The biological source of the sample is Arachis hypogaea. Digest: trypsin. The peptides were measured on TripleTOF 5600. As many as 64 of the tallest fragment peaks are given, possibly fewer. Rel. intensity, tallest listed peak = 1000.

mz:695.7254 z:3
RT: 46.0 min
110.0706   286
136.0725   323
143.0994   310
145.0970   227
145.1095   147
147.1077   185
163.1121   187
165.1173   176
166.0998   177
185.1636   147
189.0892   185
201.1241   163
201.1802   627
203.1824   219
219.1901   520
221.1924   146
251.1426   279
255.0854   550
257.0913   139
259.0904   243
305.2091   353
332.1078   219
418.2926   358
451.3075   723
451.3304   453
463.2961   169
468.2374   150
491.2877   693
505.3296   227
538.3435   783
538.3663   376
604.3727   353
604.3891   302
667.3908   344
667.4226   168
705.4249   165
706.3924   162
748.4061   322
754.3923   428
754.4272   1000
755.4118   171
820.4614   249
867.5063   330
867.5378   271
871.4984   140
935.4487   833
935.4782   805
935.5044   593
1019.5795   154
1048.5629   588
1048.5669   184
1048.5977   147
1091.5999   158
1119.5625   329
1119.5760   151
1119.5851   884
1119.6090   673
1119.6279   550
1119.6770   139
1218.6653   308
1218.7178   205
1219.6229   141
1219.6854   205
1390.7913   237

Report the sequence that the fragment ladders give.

Precursor at m/z 695.7254 and 3+, hence neutral mass 2084.154 Da.

Here is the y series, read from the C-terminus and starting from water plus a proton (19.018):
y2 538.3435: +519.3257 = a gap, perhaps K(+304.21) + S
y3 667.3908: +129.0473 = E
y4 754.4272: +87.0364 = S
y5 867.5063: +113.0791 = L/I
The last y ion falls 1217.66 short of MH+, which corresponds to unidentified residues

For the b series, read from the N-terminus and start from a proton (1.007):
b1 491.2877: +490.2804 = W with the terminal +304.21
b2 604.3727: +113.0850 = L/I
b3 705.4249: +101.0522 = T
b4 820.4614: +115.0365 = D
b5 935.4782: +115.0168 = D
b6 1048.5629: +113.0847 = L/I
b7 1119.6090: +71.0461 = A
b8 1218.6653: +99.0563 = V

From these steps alone: [+304.2054]-WLTDDLAVLSE{519.3257}. Each L may be isoleucine.

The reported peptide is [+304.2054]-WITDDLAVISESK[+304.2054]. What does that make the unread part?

519.3257 = SK[+304.2054] (calculated 519.332)
The peptide's calculated mass is 2084.161 Da.

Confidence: high, 99%
Explained peaks:
538.3435  y2
667.3908  y3
754.4272  y4
867.5063  y5
491.2877  b1
604.3727  b2
705.4249  b3
820.4614  b4
935.4782  b5
1048.5629  b6
1119.6090  b7
1218.6653  b8
463.2961  a1
1091.5999  a7
332.1078  int. TDD